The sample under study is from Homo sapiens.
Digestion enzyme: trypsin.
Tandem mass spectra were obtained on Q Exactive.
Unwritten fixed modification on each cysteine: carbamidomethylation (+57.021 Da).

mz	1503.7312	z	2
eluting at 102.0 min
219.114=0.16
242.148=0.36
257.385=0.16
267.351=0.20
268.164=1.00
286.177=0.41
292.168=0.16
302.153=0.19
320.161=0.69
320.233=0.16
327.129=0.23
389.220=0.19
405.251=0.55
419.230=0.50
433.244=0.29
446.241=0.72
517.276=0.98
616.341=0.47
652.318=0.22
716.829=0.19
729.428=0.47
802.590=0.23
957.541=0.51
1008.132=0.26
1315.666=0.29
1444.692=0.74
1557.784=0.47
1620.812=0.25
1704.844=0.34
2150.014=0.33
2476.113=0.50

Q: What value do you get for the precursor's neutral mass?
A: The value is 3005.448 Da, the product of (m/z − 1.00728) and 2.

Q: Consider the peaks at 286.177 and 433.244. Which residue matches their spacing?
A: The peaks are 147.067 apart, matching phenylalanine (F) with residue mass 147.068.

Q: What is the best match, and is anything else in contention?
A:
#1 ITAFVPNDGCLNFIEENDEVLVAGFGR[+10.0083]: 99%

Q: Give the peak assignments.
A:
mz,ion
242.148,y2 +GR[+10.0083]
389.220,y3 +F
446.241,y4 +G
517.276,y5 +A
616.341,y6 +V
729.428,y7 +L
957.541,y9 +EV
1315.666,y12 +END
1444.692,y13 +E
1557.784,y14 +I
1704.844,y15 +F
286.177,b3 +ITA
433.244,b4 +F
268.164,b3-H2O
405.251,a4
219.114,internal AF
320.161,internal TAF
327.129,internal PND
419.230,internal TAFV